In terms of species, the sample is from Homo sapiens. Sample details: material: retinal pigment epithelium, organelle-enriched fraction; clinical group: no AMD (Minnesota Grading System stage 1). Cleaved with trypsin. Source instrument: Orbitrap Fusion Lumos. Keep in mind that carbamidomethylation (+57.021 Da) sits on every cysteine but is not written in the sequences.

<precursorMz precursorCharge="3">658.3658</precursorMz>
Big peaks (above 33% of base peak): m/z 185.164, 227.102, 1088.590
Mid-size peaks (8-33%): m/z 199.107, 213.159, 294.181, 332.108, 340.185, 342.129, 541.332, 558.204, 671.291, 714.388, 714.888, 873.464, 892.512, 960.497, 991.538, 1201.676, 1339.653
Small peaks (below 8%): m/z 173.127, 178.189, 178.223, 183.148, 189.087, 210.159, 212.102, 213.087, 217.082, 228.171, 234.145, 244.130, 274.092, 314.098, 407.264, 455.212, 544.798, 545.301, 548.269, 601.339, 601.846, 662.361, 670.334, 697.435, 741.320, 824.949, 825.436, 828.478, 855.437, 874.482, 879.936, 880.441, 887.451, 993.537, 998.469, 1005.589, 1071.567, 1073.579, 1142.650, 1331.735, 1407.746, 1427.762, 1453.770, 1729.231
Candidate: KVPNQYTHLSGLLDIFK, probable, 90%
Modified residues: none
Calculated monoisotopic mass: 1972.0782 Da
Error: -1.3 ppm
Bond coverage: 6 of 16
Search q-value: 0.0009
Protein's organism: Homo sapiens
Measured neutral mass: 1972.076 Da
Fragment annotation: 294.181 is y2 +FK, 407.264 is y3 +I, 892.512 is y8, 1005.589 is y9 +L, 1142.650 is y10 +H, 873.464 is y15(2+), 228.171 is b2 +KV, 210.159 is b2-H2O